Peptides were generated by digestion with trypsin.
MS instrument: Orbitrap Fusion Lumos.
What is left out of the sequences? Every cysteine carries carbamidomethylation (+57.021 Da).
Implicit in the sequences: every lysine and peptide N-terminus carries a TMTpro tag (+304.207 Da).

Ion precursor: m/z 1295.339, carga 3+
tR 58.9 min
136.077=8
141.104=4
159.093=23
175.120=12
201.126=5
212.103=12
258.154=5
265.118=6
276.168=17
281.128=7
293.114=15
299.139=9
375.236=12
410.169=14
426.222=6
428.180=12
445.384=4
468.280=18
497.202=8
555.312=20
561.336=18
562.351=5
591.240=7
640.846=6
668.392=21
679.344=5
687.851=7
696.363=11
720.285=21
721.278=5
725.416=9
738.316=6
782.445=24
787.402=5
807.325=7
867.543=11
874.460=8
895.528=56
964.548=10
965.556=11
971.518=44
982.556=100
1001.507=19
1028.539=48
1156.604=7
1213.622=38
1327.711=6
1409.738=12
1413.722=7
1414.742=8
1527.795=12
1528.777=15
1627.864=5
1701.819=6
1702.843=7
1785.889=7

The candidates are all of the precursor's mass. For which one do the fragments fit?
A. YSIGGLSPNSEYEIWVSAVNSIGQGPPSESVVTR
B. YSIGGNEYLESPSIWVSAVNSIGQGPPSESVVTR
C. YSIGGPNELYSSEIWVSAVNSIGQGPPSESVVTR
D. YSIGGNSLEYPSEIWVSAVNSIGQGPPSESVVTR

Answer: A
Counting the matched b and y ions gives 20 for A, 17 for B, 17 for C and 17 for D.

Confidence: very high, 99%
Fragment assignments: immonium Y at 136.077, immonium W at 159.093, y1 at 175.120, int(SI) at 201.126, int(PN) at 212.103, y2-H2O at 258.154, int(EY-CO) at 265.118, y2 at 276.168, int(EY) at 293.114, y3 at 375.236, int(PNSE) at 428.180, b1 at 468.280, b2 at 555.312, y5 at 561.336, int(PNSEY) at 591.240, b3 at 668.392, int(PNSEYE) at 720.285, b4 at 725.416, b5 at 782.445, y8 at 874.460, b6 at 895.528, b7-H2O at 964.548, b7-H2O M+1 at 965.556, y9 at 971.518, b7 at 982.556, y10 at 1028.539, y11 at 1156.604, y12 at 1213.622, b11 at 1409.738, y14 at 1413.722, y15 at 1527.795, b13 at 1701.819